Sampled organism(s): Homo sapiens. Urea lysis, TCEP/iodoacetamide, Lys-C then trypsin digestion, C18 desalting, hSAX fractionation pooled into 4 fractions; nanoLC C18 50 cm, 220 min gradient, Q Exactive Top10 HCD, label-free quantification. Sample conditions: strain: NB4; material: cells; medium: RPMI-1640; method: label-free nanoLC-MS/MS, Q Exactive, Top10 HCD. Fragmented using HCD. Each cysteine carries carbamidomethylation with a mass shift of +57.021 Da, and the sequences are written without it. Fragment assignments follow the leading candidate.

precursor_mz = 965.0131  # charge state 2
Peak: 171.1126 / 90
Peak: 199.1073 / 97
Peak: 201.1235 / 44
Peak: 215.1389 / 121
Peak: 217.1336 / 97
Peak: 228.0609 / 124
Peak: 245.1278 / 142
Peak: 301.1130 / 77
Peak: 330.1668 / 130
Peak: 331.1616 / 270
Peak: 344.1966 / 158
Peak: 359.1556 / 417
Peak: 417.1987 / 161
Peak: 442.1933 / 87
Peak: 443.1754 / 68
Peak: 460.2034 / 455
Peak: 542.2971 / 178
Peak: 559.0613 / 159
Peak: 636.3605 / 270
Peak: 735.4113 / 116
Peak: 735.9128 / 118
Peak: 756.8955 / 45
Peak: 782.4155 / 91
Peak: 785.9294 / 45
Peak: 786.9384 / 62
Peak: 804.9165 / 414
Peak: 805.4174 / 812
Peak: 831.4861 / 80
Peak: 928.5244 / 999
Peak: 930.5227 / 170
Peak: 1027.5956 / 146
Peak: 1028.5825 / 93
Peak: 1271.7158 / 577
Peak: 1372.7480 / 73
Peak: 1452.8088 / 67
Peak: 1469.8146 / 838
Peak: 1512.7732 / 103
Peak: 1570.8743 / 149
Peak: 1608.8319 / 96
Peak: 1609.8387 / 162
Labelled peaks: y8 (928.52) | y9 +V (1027.60) | y11 +PF (1271.72) | y11²⁺ (636.36) | y13 +PT (1469.81) | y13²⁺ (735.41) | y14 +T (1570.87) | y14²⁺ (785.93) | b3 +[+43.0058]-SDI (359.16) | b4 +T (460.20) | b2-H2O (228.06) | b4-H2O (442.19) | a3 (331.16) | int TP-CO (171.11) | int TP (199.11) | int TV (201.12) | int IT (215.14) | int PF-CO (217.13) | int PF (245.13) | int DIT (330.17) | int PFV (344.20) | int PTPFV (542.30) | y13²⁺ isotope (735.91)
Sequence: [+43.0058]-SDITPTPFVPFTVSHLK
Confidence: 90%
Alternatives: none
Modified residues: carbamylation on the N-terminus
Theoretical neutral mass: 1928.0044 Da
Matched intensity: 67%
Precursor neutral mass: 1928.012 Da
Order not shown by the fragments: S1-I3, P5-T6, P7-F8, P10-K17